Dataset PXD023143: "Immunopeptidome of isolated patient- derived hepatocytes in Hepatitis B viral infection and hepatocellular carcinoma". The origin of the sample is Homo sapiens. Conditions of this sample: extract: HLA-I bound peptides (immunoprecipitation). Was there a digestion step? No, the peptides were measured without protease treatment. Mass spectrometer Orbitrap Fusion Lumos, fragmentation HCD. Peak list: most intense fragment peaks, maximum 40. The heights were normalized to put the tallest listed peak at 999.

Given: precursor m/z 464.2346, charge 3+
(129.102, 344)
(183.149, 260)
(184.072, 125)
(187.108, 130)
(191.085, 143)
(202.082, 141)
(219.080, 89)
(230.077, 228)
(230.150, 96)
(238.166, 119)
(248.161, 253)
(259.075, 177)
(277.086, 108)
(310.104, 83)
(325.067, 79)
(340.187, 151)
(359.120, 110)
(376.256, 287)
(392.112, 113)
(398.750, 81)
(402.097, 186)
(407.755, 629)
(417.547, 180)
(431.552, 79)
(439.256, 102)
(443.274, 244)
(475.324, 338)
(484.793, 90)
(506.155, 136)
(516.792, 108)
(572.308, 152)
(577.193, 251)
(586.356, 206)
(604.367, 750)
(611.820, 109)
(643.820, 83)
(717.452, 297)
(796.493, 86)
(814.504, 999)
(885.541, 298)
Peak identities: y1-18 (129.102), internal M(ox)A-28 (191.085), a2 (202.082), internal M(ox)A (219.080), b2 (230.077), y2-18 (230.150), y4(2+) (238.166), y2 (248.161), internal EM(ox)-18 (259.075), internal EM(ox) (277.086), internal PIE (340.187), b3 (359.120), y3 (376.256), internal DEM(ox) (392.112), y7-18(2+) (398.750), y7(2+) (407.755), internal PIEV (439.256), y8(2+) (443.274), y4 (475.324), y9-64(2+) (484.793), b4 (506.155), y9(2+) (516.792), y10-18(2+) (572.308), b5 (577.193), y5-18 (586.356), y5 (604.367), y6 (717.452), y7-18 (796.493), y7 (814.504), y8 (885.541)
Best match: NDEM(ox)APIEVKTK [almost certain]
Elemental formula: C58H99N15O22S
Mass error: +0.7 ppm
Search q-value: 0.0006
Taxon: Homo sapiens
Measured neutral mass: 1389.682 Da
Residues whose order the peaks leave open: N1-D2, T11-K12